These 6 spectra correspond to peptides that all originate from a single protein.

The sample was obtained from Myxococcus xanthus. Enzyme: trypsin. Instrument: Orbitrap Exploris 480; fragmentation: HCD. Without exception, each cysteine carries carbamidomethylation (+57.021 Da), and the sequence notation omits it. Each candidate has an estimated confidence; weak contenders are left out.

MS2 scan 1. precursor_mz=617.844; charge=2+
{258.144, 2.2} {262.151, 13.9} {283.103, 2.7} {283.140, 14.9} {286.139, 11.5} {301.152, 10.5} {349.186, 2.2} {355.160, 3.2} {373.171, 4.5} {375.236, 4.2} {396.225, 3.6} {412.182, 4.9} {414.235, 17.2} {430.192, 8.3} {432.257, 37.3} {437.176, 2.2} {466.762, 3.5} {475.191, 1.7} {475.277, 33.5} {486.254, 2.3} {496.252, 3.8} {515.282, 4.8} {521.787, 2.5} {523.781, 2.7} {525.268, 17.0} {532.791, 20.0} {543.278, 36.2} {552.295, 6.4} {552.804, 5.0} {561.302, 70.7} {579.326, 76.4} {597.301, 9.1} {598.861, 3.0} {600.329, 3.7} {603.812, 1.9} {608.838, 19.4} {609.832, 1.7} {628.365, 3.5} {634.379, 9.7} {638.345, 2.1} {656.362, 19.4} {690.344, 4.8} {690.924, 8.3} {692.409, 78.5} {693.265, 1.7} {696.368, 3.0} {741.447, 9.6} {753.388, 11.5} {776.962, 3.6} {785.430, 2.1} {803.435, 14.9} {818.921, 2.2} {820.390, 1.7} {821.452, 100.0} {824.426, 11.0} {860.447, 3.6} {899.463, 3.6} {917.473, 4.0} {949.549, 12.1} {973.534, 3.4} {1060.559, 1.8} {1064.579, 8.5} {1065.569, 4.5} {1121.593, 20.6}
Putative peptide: IGDKEIFGISR
Chance of being right: 99%
Ions assigned:
{258.144, 2.2} [a3] {262.151, 13.9} [y2] {283.103, 2.7} [?] {283.140, 14.9} [?] {286.139, 11.5} [b3] {301.152, 10.5} [internal GDK] {349.186, 2.2} [?] {355.160, 3.2} [internal DKE-H2O] {373.171, 4.5} [internal DKE] {375.236, 4.2} [y3] {396.225, 3.6} [b4-H2O] {412.182, 4.9} [?] {414.235, 17.2} [b4] {430.192, 8.3} [internal GDKE] {432.257, 37.3} [y4] {437.176, 2.2} [?] {466.762, 3.5} [y8-NH3^2+] {475.191, 1.7} [?] {475.277, 33.5} [y8^2+] {486.254, 2.3} [internal DKEI] {496.252, 3.8} [?] {515.282, 4.8} [a5] {521.787, 2.5} [b10-H2O^2+] {523.781, 2.7} [y9-H2O^2+] {525.268, 17.0} [b5-H2O] {532.791, 20.0} [y9^2+] {543.278, 36.2} [b5] {552.295, 6.4} [y10-H2O^2+] {552.804, 5.0} [?] {561.302, 70.7} [y10^2+] {579.326, 76.4} [y5] {597.301, 9.1} [?] {598.861, 3.0} [?] {600.329, 3.7} [?] {603.812, 1.9} [?] {608.838, 19.4} [precursor-H2O^2+] {609.832, 1.7} [?] {628.365, 3.5} [a6] {634.379, 9.7} [?] {638.345, 2.1} [b6-H2O] {656.362, 19.4} [b6] {690.344, 4.8} [?] {690.924, 8.3} [?] {692.409, 78.5} [y6] {693.265, 1.7} [?] {696.368, 3.0} [?] {741.447, 9.6} [?] {753.388, 11.5} [?] {776.962, 3.6} [?] {785.430, 2.1} [?] {803.435, 14.9} [b7] {818.921, 2.2} [?] {820.390, 1.7} [?] {821.452, 100.0} [y7] {824.426, 11.0} [?] {860.447, 3.6} [b8] {899.463, 3.6} [?] {917.473, 4.0} [?] {949.549, 12.1} [y8] {973.534, 3.4} [b9] {1060.559, 1.8} [b10] {1064.579, 8.5} [y9] {1065.569, 4.5} [?] {1121.593, 20.6} [y10]

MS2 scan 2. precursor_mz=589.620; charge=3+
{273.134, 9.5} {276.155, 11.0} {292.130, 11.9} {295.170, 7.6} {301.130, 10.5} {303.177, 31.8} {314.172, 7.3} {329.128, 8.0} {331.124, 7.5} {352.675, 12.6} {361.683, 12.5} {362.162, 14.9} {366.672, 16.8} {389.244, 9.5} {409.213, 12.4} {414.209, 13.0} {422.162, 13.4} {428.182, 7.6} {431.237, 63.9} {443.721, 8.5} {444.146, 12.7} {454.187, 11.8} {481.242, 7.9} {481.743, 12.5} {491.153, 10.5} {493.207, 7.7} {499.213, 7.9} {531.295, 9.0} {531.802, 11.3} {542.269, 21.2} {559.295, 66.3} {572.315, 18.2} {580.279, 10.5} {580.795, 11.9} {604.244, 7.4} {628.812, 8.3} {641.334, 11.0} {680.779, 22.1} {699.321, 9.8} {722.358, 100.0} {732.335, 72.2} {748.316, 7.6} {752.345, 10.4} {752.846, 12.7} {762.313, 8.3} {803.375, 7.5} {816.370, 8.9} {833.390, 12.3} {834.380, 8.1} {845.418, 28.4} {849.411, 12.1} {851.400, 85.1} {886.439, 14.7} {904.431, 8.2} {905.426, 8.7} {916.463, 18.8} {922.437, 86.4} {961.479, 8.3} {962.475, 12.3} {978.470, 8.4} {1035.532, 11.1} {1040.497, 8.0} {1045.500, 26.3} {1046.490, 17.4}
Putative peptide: LKSGDACIAEYQQAGR
Chance of being right: 99%
Ions assigned:
{273.134, 9.5} [?] {276.155, 11.0} [?] {292.130, 11.9} [internal YQ] {295.170, 7.6} [?] {301.130, 10.5} [?] {303.177, 31.8} [y3] {314.172, 7.3} [internal IAE] {329.128, 8.0} [?] {331.124, 7.5} [internal SGDA] {352.675, 12.6} [?] {361.683, 12.5} [y6^2+] {362.162, 14.9} [?] {366.672, 16.8} [b7^2+] {389.244, 9.5} [?] {409.213, 12.4} [?] {414.209, 13.0} [y4-NH3] {422.162, 13.4} [?] {428.182, 7.6} [?] {431.237, 63.9} [y4] {443.721, 8.5} [?] {444.146, 12.7} [?] {454.187, 11.8} [?] {481.242, 7.9} [?] {481.743, 12.5} [?] {491.153, 10.5} [?] {493.207, 7.7} [?] {499.213, 7.9} [?] {531.295, 9.0} [?] {531.802, 11.3} [?] {542.269, 21.2} [y5-NH3] {559.295, 66.3} [y5] {572.315, 18.2} [?] {580.279, 10.5} [?] {580.795, 11.9} [?] {604.244, 7.4} [?] {628.812, 8.3} [?] {641.334, 11.0} [?] {680.779, 22.1} [?] {699.321, 9.8} [?] {722.358, 100.0} [y6] {732.335, 72.2} [b7] {748.316, 7.6} [?] {752.345, 10.4} [?] {752.846, 12.7} [?] {762.313, 8.3} [?] {803.375, 7.5} [?] {816.370, 8.9} [?] {833.390, 12.3} [y7-H2O] {834.380, 8.1} [y7-NH3] {845.418, 28.4} [b8] {849.411, 12.1} [?] {851.400, 85.1} [y7] {886.439, 14.7} [?] {904.431, 8.2} [y8-H2O] {905.426, 8.7} [y8-H2O 13C] {916.463, 18.8} [b9] {922.437, 86.4} [y8] {961.479, 8.3} [?] {962.475, 12.3} [?] {978.470, 8.4} [?] {1035.532, 11.1} [y9] {1040.497, 8.0} [?] {1045.500, 26.3} [b10] {1046.490, 17.4} [?]

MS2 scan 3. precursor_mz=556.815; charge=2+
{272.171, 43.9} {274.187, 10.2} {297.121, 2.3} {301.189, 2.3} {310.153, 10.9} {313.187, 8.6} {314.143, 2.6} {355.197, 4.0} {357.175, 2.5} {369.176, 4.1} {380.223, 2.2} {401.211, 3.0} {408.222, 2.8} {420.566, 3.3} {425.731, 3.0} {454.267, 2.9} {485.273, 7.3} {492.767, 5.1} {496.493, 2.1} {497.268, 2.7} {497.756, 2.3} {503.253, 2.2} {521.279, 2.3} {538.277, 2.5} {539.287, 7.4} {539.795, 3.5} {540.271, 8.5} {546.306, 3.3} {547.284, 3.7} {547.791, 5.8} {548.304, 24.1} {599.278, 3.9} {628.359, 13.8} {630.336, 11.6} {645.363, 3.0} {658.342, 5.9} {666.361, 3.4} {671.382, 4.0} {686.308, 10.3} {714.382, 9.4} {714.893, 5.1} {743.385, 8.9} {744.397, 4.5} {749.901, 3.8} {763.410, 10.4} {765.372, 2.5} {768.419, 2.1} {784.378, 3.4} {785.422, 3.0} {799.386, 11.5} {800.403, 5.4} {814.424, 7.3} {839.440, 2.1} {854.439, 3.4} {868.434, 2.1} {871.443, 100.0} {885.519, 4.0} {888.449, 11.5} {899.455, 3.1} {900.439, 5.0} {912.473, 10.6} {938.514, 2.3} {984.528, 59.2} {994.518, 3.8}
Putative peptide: KLGADK(bio)VR
Chance of being right: 90%
Ions assigned:
{272.171, 43.9} [?] {274.187, 10.2} [y2] {297.121, 2.3} [?] {301.189, 2.3} [?] {310.153, 10.9} [?] {313.187, 8.6} [?] {314.143, 2.6} [?] {355.197, 4.0} [?] {357.175, 2.5} [internal LGAD] {369.176, 4.1} [?] {380.223, 2.2} [?] {401.211, 3.0} [?] {408.222, 2.8} [?] {420.566, 3.3} [?] {425.731, 3.0} [?] {454.267, 2.9} [?] {485.273, 7.3} [b5] {492.767, 5.1} [y7^2+] {496.493, 2.1} [?] {497.268, 2.7} [?] {497.756, 2.3} [?] {503.253, 2.2} [?] {521.279, 2.3} [?] {538.277, 2.5} [?] {539.287, 7.4} [?] {539.795, 3.5} [?] {540.271, 8.5} [?] {546.306, 3.3} [?] {547.284, 3.7} [?] {547.791, 5.8} [?] {548.304, 24.1} [precursor-NH3^2+] {599.278, 3.9} [?] {628.359, 13.8} [y3] {630.336, 11.6} [?] {645.363, 3.0} [?] {658.342, 5.9} [?] {666.361, 3.4} [?] {671.382, 4.0} [?] {686.308, 10.3} [?] {714.382, 9.4} [?] {714.893, 5.1} [?] {743.385, 8.9} [y4] {744.397, 4.5} [?] {749.901, 3.8} [?] {763.410, 10.4} [?] {765.372, 2.5} [?] {768.419, 2.1} [?] {784.378, 3.4} [?] {785.422, 3.0} [?] {799.386, 11.5} [?] {800.403, 5.4} [?] {814.424, 7.3} [y5] {839.440, 2.1} [b6] {854.439, 3.4} [?] {868.434, 2.1} [?] {871.443, 100.0} [y6] {885.519, 4.0} [?] {888.449, 11.5} [?] {899.455, 3.1} [?] {900.439, 5.0} [?] {912.473, 10.6} [?] {938.514, 2.3} [b7] {984.528, 59.2} [y7] {994.518, 3.8} [?]

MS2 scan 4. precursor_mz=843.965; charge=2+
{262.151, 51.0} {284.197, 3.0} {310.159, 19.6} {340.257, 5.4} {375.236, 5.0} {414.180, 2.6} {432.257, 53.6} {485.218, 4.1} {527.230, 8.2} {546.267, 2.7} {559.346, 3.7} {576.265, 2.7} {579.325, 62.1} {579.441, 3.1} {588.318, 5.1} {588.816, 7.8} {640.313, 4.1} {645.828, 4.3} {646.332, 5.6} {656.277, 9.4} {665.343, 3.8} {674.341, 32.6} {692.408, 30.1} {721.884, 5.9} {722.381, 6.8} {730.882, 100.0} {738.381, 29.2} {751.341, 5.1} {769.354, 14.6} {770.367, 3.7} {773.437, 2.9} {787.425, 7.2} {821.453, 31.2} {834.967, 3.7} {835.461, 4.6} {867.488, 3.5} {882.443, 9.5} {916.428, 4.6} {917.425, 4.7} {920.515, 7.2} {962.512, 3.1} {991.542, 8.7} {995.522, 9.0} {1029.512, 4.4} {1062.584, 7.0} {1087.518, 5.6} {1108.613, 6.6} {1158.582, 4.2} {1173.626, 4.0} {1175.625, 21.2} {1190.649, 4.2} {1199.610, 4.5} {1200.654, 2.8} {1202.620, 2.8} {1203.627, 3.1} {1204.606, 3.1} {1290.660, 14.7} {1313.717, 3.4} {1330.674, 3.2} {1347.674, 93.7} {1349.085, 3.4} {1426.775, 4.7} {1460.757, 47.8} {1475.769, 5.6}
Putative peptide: LIIGDK(bio)EIFGISR
Chance of being right: 90%
Ions assigned:
{262.151, 51.0} [y2] {284.197, 3.0} [internal IIG] {310.159, 19.6} [?] {340.257, 5.4} [b3] {375.236, 5.0} [y3] {414.180, 2.6} [?] {432.257, 53.6} [y4] {485.218, 4.1} [?] {527.230, 8.2} [internal GDK(bio)] {546.267, 2.7} [?] {559.346, 3.7} [?] {576.265, 2.7} [?] {579.325, 62.1} [y5] {579.441, 3.1} [?] {588.318, 5.1} [y8^2+] {588.816, 7.8} [?] {640.313, 4.1} [internal IGDK(bio)] {645.828, 4.3} [y9^2+] {646.332, 5.6} [y9^2+ 13C] {656.277, 9.4} [?] {665.343, 3.8} [y10-H2O^2+] {674.341, 32.6} [y10^2+] {692.408, 30.1} [y6] {721.884, 5.9} [y11-H2O^2+] {722.381, 6.8} [y11-H2O^2+ 13C] {730.882, 100.0} [y11^2+] {738.381, 29.2} [?] {751.341, 5.1} [?] {769.354, 14.6} [?] {770.367, 3.7} [?] {773.437, 2.9} [?] {787.425, 7.2} [y12^2+] {821.453, 31.2} [y7] {834.967, 3.7} [precursor-H2O^2+] {835.461, 4.6} [precursor-NH3^2+] {867.488, 3.5} [?] {882.443, 9.5} [?] {916.428, 4.6} [?] {917.425, 4.7} [?] {920.515, 7.2} [?] {962.512, 3.1} [?] {991.542, 8.7} [?] {995.522, 9.0} [b7] {1029.512, 4.4} [?] {1062.584, 7.0} [?] {1087.518, 5.6} [?] {1108.613, 6.6} [b8] {1158.582, 4.2} [?] {1173.626, 4.0} [?] {1175.625, 21.2} [y8] {1190.649, 4.2} [?] {1199.610, 4.5} [?] {1200.654, 2.8} [?] {1202.620, 2.8} [?] {1203.627, 3.1} [?] {1204.606, 3.1} [?] {1290.660, 14.7} [y9] {1313.717, 3.4} [?] {1330.674, 3.2} [?] {1347.674, 93.7} [y10] {1349.085, 3.4} [?] {1426.775, 4.7} [?] {1460.757, 47.8} [y11] {1475.769, 5.6} [?]

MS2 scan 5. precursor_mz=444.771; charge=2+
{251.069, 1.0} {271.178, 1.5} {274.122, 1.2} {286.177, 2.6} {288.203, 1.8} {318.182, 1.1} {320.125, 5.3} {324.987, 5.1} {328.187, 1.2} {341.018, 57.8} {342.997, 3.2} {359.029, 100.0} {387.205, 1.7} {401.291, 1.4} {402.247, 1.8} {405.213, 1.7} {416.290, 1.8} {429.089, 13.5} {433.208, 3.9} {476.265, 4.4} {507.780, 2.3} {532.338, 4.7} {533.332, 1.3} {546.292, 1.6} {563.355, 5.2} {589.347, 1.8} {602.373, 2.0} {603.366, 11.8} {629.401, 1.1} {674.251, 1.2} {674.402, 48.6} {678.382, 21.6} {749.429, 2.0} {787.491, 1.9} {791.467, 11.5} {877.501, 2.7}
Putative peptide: TLAAMLIR
Chance of being right: 99%
Ions assigned:
{251.069, 1.0} [?] {271.178, 1.5} [y2-NH3] {274.122, 1.2} [internal AAM] {286.177, 2.6} [b3] {288.203, 1.8} [y2] {318.182, 1.1} [?] {320.125, 5.3} [?] {324.987, 5.1} [?] {328.187, 1.2} [?] {341.018, 57.8} [?] {342.997, 3.2} [?] {359.029, 100.0} [?] {387.205, 1.7} [internal LAAM] {401.291, 1.4} [y3] {402.247, 1.8} [?] {405.213, 1.7} [?] {416.290, 1.8} [?] {429.089, 13.5} [?] {433.208, 3.9} [?] {476.265, 4.4} [?] {507.780, 2.3} [?] {532.338, 4.7} [y4] {533.332, 1.3} [?] {546.292, 1.6} [?] {563.355, 5.2} [?] {589.347, 1.8} [?] {602.373, 2.0} [?] {603.366, 11.8} [y5] {629.401, 1.1} [?] {674.251, 1.2} [?] {674.402, 48.6} [y6] {678.382, 21.6} [?] {749.429, 2.0} [?] {787.491, 1.9} [y7] {791.467, 11.5} [?] {877.501, 2.7} [?]

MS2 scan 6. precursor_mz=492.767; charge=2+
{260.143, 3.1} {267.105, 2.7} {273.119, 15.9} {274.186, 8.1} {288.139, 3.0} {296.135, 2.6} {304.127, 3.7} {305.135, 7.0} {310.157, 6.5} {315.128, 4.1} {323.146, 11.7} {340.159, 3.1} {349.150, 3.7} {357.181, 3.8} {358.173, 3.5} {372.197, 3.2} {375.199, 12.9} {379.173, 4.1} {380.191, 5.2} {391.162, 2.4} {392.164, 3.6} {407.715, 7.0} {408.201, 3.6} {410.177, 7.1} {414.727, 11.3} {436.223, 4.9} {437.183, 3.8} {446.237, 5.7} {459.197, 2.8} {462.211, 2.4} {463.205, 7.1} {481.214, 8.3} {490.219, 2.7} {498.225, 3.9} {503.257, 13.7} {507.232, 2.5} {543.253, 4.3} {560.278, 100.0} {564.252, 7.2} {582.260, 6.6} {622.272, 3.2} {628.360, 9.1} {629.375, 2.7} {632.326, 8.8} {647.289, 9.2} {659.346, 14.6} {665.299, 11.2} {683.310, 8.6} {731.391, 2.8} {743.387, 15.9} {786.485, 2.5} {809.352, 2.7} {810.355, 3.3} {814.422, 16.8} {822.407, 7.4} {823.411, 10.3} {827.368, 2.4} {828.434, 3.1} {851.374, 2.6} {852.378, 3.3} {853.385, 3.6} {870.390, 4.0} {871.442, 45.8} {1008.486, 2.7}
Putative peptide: LGADK(bio)VR
Chance of being right: 90%
Ions assigned:
{260.143, 3.1} [?] {267.105, 2.7} [?] {273.119, 15.9} [?] {274.186, 8.1} [y2] {288.139, 3.0} [?] {296.135, 2.6} [?] {304.127, 3.7} [?] {305.135, 7.0} [?] {310.157, 6.5} [?] {315.128, 4.1} [?] {323.146, 11.7} [?] {340.159, 3.1} [?] {349.150, 3.7} [?] {357.181, 3.8} [b4] {358.173, 3.5} [?] {372.197, 3.2} [y4^2+] {375.199, 12.9} [?] {379.173, 4.1} [?] {380.191, 5.2} [?] {391.162, 2.4} [?] {392.164, 3.6} [?] {407.715, 7.0} [y5^2+] {408.201, 3.6} [?] {410.177, 7.1} [?] {414.727, 11.3} [?] {436.223, 4.9} [y6^2+] {437.183, 3.8} [?] {446.237, 5.7} [?] {459.197, 2.8} [?] {462.211, 2.4} [?] {463.205, 7.1} [?] {481.214, 8.3} [?] {490.219, 2.7} [?] {498.225, 3.9} [?] {503.257, 13.7} [?] {507.232, 2.5} [?] {543.253, 4.3} [?] {560.278, 100.0} [?] {564.252, 7.2} [?] {582.260, 6.6} [?] {622.272, 3.2} [?] {628.360, 9.1} [y3] {629.375, 2.7} [?] {632.326, 8.8} [?] {647.289, 9.2} [?] {659.346, 14.6} [?] {665.299, 11.2} [?] {683.310, 8.6} [?] {731.391, 2.8} [?] {743.387, 15.9} [y4] {786.485, 2.5} [?] {809.352, 2.7} [?] {810.355, 3.3} [?] {814.422, 16.8} [y5] {822.407, 7.4} [?] {823.411, 10.3} [?] {827.368, 2.4} [?] {828.434, 3.1} [?] {851.374, 2.6} [?] {852.378, 3.3} [?] {853.385, 3.6} [?] {870.390, 4.0} [?] {871.442, 45.8} [y6] {1008.486, 2.7} [?]

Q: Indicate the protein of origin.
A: Bifunctional ligase/repressor BirA (birA, P06709, Escherichia coli).

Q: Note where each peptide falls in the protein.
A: LKSGDACIAEYQQAGR (101-116), KLGADKVR (163-170), LGADKVR (164-170), TLAAMLIR (237-244), LIIGDKEIFGISR (278-290), IGDKEIFGISR (280-290).

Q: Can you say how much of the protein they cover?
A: Covered residues: 45/321 (14%).